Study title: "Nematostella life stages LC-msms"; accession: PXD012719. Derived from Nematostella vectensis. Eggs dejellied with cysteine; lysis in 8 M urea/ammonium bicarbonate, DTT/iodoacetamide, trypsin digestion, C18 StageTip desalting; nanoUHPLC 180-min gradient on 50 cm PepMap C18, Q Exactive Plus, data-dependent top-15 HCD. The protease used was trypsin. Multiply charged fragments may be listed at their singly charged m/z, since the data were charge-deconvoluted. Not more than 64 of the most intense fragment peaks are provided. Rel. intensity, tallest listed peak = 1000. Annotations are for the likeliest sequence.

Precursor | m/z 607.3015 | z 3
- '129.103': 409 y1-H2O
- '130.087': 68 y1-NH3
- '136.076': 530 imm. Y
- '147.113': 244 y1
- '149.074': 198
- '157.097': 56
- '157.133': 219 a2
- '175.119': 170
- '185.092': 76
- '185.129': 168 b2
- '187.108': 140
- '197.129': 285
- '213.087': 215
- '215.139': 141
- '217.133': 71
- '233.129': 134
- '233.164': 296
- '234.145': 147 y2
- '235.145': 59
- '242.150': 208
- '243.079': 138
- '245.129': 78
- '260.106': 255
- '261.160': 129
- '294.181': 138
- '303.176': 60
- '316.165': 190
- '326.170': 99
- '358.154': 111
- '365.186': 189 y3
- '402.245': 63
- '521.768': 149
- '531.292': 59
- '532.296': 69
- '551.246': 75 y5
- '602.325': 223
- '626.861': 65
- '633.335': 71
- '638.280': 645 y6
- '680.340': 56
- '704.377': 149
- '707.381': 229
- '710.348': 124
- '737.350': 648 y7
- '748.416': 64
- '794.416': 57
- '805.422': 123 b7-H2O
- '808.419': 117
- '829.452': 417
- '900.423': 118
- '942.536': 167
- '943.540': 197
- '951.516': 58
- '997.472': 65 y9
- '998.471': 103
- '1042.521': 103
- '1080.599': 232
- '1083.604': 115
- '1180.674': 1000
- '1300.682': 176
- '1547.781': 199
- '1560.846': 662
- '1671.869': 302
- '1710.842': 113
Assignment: ALIQYFSPYVSADMSK
Confidence: confident, 99%
PTMs: none
Chemical formula: C84H126N18O25S
Mass error: -1.9 ppm
Matched intensity: 29%
From protein: PCI domain-containing protein (NEMVEDRAFT_v1g189928, A7SHI2)
Position in protein: 356-371
Protein's organism: Nematostella vectensis
Residues the ladder does not order: A1-L2, I3-S7, P8-Y9, A12-D13